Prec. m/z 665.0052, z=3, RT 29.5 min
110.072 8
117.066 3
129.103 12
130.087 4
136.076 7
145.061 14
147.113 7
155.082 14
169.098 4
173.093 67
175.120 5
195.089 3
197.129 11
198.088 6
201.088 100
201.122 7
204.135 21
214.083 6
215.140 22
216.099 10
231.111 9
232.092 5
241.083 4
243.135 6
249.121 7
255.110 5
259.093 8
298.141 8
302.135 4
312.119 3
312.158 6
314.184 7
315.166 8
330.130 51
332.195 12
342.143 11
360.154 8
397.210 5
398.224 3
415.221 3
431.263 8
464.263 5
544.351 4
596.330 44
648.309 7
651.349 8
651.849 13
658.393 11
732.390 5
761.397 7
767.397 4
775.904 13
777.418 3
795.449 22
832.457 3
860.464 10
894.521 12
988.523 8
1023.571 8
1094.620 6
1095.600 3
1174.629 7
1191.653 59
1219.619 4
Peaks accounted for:
147.113,y1 +K
204.135,y2 +G
332.195,y3 +Q
431.263,y4 +V
544.351,y5 +L
658.393,y6 +N
795.449,y7 +H
398.224,y7²⁺
894.521,y8 +V
1023.571,y9 +E
1191.653,y11 +PA
596.330,y11²⁺
732.390,y14²⁺ +GSQ
775.904,y15²⁺ +S
201.088,b2 +AE
330.130,b3 +E
129.103,y1-H2O
130.087,y1-NH3
314.184,y3-H2O
315.166,y3-NH3
1174.629,y11-NH3
651.349,y12-H2O²⁺
651.849,y12-NH3²⁺
767.397,y15-NH3²⁺
312.119,b3-H2O
173.093,a2
302.135,a3
117.066,internal-SG-CO
145.061,internal-SG
169.098,internal-PA
198.088,internal-SQ-H2O
201.122,internal-IS
214.083,internal-SGS-H2O
215.140,internal-EI-CO
216.099,internal-SQ
232.092,internal-SGS
241.083,internal-EE-H2O
243.135,internal-EI
259.093,internal-EE
298.141,internal-PAE
360.154,internal-SGSQ
397.210,internal-PAEV
464.263,internal-VHNL
648.309,internal-PAEVHN
110.072,Imm-H
Match: AEEISGSQPAEVHNLVQGK (confident, 99%)
Modified residues: none | Monoisotopic mass: 1991.9912 Da | Mass error: +1.3 ppm | Backbone bonds with an ion: 14 of 18 | Order not shown by the fragments: A1-E2, G6-Q8, P9-A10

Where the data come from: The protease here was trypsin. Fragmentation by HCD.